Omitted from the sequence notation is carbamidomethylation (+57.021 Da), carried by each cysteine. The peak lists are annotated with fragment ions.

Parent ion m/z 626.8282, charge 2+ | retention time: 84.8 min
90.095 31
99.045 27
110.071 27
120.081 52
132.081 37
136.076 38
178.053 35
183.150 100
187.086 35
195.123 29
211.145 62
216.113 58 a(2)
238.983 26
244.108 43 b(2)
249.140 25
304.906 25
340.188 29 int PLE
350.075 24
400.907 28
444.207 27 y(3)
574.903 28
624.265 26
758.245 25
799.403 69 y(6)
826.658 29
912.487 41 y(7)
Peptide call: GWPLELLCEK[+8.0142] (confidence 60%); or GWPLELICEK[+8.0142] (confidence 5%); or something unlisted (confidence 35%)
I/L variants: identical fragment masses.
Neutral mass: 1251.642 Da

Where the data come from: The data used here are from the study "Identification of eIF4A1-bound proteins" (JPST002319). The analysed material came from Homo sapiens. Digested with trypsin. Acquired on Q Exactive.